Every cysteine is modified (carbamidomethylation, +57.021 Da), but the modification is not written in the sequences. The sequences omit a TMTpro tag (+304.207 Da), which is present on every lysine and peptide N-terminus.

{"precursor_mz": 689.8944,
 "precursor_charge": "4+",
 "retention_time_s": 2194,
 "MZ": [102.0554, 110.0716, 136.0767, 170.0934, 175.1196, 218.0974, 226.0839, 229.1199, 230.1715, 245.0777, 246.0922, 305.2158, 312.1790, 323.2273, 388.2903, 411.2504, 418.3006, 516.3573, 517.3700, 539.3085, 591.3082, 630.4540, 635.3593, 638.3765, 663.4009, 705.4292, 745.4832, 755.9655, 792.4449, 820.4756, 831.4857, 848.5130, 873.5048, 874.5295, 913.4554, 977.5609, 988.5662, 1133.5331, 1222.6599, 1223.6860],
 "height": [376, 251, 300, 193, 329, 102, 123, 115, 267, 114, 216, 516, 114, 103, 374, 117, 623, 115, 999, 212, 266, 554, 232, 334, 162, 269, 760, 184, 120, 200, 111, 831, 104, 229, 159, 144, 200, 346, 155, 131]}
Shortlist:
* LVLDENEETKEPLVQVHR [almost certain]
PTMs: only the fixed ones
Calculated monoisotopic mass: 2755.5365 Da
Precursor error: +4.3 ppm
Cleavages seen: 16 of 17
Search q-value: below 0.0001
Species: Mus musculus
Precursor neutral mass: 2755.548 Da
Ion assignments: immonium E = 102.0554, immonium H = 110.0716, y1 = 175.1196, internal LD = 229.1199, internal DE = 245.0777, intact tag = 305.2158, y2 = 312.1790, y3 = 411.2504, b1 = 418.3006, b2 = 517.3700, y4 = 539.3085, b3 = 630.4540, y5 = 638.3765, internal ETK = 663.4009, y9(2+) = 705.4292, b4 = 745.4832, y10(2+) = 755.9655, internal EETK = 792.4449, y11(2+) = 820.4756, y7-17 = 831.4857, y7 = 848.5130, b5 = 874.5295, y8 = 977.5609, b6 = 988.5662

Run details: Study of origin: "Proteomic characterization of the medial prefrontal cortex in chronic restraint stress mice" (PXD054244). In terms of species, the sample is from Mus musculus. Sample conditions: material: medial prefrontal cortex. Enzyme: trypsin. Instrument for these spectra: Orbitrap Fusion Lumos.